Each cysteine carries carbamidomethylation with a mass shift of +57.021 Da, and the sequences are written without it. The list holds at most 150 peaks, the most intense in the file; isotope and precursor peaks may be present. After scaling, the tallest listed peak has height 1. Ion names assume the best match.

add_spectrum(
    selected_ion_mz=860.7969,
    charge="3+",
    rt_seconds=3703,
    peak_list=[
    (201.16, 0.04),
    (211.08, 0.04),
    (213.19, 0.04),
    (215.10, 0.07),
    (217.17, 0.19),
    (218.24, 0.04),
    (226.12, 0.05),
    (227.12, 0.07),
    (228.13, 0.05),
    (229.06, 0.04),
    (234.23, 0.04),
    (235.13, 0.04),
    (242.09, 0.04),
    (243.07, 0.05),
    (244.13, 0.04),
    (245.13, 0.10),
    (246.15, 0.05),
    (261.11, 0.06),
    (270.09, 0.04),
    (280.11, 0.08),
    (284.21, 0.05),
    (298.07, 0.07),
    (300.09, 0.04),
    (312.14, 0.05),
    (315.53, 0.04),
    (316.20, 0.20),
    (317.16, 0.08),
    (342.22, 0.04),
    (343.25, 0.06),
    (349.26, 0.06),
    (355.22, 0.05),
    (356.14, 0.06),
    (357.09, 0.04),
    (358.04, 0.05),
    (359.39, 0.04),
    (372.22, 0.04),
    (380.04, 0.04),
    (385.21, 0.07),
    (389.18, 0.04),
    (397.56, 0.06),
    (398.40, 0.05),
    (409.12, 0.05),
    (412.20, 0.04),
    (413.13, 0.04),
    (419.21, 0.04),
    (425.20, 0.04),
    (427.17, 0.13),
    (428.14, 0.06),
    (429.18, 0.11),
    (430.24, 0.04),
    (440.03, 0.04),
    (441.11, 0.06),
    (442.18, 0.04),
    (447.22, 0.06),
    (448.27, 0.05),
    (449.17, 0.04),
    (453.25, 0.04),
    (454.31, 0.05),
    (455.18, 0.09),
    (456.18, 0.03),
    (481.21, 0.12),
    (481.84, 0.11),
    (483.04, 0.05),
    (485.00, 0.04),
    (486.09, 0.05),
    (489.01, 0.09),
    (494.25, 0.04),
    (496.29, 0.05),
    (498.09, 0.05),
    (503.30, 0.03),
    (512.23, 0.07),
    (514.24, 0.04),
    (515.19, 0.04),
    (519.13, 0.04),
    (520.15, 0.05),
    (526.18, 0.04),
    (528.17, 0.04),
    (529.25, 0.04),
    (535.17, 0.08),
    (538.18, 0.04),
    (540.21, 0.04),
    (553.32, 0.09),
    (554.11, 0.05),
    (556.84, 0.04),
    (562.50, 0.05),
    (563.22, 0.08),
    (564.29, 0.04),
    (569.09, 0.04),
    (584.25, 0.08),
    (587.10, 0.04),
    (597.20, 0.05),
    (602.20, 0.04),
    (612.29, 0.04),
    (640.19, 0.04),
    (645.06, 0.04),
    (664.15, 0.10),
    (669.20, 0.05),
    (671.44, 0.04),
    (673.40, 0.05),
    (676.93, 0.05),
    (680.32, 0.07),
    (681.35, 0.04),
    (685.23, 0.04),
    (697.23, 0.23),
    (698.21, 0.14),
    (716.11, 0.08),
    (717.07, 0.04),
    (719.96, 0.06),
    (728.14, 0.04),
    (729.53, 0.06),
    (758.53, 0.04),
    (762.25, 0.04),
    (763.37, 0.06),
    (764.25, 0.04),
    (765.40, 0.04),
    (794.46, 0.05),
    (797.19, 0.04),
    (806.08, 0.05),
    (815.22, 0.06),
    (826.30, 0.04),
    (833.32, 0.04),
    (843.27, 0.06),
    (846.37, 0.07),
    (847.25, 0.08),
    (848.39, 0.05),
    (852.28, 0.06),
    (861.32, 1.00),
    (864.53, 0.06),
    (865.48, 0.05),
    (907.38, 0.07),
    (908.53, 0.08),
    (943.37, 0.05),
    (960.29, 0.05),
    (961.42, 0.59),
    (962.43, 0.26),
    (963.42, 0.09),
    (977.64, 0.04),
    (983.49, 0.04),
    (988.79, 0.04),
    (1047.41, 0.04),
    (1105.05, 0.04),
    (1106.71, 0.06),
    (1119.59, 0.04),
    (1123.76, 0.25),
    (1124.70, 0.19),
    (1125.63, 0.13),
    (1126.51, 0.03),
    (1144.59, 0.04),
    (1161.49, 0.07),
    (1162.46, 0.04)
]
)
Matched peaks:
535.17 y5
664.15 y6
763.37 y7
864.53 y8
961.42 y9
729.53 y13 2+
242.09 b2
356.14 b3
455.18 b4
584.25 b5
697.23 b6
349.26 b6 2+
794.46 b7
907.38 b8
846.37 y8-H2O
943.37 y9-H2O
1123.76 b20-H2O 2+ or b10
456.18 b4 iso1
698.21 b6 iso1
764.25 y7 iso1
962.43 y9 iso1
Proposed peptides: {"KLNVELPLSEVFSYPTVESMAVK": "almost certain"}
PTMs: none
Formula: C118H190N26O36S
Calculated monoisotopic mass: 2579.3557 Da
Error: +5.1 ppm
Share of listed intensity explained: 23%
Backbone bonds with an ion: 13 of 22
Protein: Plipastatin synthase subunit B (ppsB, P39846)
Order not fixed by the main ion series: K1-L2, S9-E10, V11-Y14, S19-K23

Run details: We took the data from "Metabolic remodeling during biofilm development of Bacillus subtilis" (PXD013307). The biological source of the sample is Bacillus subtilis subsp. subtilis NCIB 3610 = ATCC 6051 = DSM 10. Sample details: strain: NCIB 3610; material: pellicle biofilm cells; time: 32 h. Enzymatic digestion was performed using trypsin. Precursors were fragmented using HCD. MS2 resolution: low (0.5 m/z tolerance).